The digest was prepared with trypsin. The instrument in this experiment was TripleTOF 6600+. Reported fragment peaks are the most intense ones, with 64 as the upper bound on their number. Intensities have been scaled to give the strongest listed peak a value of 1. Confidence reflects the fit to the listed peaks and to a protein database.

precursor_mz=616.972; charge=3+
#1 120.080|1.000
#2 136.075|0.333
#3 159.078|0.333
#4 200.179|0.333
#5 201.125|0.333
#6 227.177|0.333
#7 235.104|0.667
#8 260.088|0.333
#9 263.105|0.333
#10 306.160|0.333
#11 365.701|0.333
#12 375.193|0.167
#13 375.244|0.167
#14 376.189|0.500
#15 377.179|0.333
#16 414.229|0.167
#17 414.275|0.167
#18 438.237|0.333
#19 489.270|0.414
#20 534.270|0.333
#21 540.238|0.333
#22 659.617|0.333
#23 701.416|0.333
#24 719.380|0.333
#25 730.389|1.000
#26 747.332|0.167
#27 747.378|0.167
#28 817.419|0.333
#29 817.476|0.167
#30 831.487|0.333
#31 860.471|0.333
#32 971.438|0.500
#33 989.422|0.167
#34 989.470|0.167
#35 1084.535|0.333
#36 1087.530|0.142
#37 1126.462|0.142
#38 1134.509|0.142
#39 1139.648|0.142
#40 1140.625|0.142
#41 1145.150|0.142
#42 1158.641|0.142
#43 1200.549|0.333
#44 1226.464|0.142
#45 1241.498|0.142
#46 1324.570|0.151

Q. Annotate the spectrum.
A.
F immonium: 120.080
LL internal: 227.177
a2: 235.104
GDS internal: 260.088
b2: 263.105
y2: 306.160
y6²⁺: 365.701
b3: 376.189
b4: 489.270
y4: 534.270
y6: 730.389
y7: 817.419
y9: 989.470
y10-H2O: 1084.535

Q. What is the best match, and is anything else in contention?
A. DFLLEEIGDSPVDLMR
Est. probability: 0.99